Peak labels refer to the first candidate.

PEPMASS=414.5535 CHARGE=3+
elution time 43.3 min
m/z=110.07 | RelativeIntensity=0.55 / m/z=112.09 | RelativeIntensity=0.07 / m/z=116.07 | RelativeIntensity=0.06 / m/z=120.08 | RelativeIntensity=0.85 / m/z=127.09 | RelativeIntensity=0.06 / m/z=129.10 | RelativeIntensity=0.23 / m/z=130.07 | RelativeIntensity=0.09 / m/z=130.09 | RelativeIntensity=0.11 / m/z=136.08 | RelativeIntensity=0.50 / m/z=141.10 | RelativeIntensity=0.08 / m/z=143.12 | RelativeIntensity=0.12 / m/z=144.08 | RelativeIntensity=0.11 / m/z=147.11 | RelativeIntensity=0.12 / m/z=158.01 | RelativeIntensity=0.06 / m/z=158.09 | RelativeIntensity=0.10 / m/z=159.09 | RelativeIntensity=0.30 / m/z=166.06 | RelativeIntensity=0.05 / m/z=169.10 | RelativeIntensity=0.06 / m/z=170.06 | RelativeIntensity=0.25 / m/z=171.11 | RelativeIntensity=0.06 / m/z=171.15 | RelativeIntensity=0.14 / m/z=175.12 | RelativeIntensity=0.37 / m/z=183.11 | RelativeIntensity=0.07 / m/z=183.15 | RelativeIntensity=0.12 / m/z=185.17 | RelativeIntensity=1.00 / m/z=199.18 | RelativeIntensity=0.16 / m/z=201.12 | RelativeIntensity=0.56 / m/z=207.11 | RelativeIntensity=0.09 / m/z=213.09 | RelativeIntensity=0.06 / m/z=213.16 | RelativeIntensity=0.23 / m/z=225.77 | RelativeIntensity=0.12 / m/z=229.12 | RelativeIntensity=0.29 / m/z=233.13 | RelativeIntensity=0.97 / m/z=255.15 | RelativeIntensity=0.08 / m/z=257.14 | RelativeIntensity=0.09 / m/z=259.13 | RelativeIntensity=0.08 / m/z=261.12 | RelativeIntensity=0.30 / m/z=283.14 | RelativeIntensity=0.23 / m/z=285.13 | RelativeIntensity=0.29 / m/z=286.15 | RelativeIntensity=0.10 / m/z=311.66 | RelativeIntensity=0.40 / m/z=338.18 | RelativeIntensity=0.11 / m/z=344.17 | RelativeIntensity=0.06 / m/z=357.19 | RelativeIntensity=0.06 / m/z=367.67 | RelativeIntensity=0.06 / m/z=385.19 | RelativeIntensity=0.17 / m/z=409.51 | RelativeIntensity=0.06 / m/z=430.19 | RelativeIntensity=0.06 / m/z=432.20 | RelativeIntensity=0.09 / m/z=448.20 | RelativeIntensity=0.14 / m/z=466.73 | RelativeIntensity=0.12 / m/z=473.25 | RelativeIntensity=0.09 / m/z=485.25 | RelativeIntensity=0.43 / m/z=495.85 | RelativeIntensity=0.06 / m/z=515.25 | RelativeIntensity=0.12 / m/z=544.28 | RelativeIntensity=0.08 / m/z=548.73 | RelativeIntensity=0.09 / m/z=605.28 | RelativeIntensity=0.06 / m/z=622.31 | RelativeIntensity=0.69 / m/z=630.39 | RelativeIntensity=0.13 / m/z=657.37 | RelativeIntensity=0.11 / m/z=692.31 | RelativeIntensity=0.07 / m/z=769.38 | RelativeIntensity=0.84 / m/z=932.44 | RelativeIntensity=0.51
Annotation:
| m/z | ion |
|---|---|
| 175.12 | y1+ +R |
| 338.18 | y2+ +Y |
| 485.25 | y3+ +F |
| 622.31 | y4+ +H |
| 311.66 | y4++ |
| 769.38 | y5+ +F |
| 385.19 | y5++ |
| 932.44 | y6+ +Y |
| 466.73 | y6++ |
| 515.25 | y7++ +P |
| 213.16 | b2+ +VL |
| 158.09 | y1-NH3+ |
| 605.28 | y4-NH3+ |
| 185.17 | a2+ |
| 233.13 | internal PY-CO |
| 257.14 | internal FH-CO |
| 261.12 | internal PY |
| 285.13 | internal FH |
| 432.20 | internal FHF |
| 448.20 | internal YFH |
| 110.07 | Imm-H |
| 112.09 | Imm-R-NH3 |
| 120.08 | Imm-F |
| 136.08 | Imm-Y |
Ranking:
* VLPYFHFYR | 99%
Calculated mass: 1240.6393 Da
Share of listed intensity explained: 65%
Order taken from the database: V1-L2

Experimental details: Proteins were proteolysed with trypsin. Fragmentation type: HCD.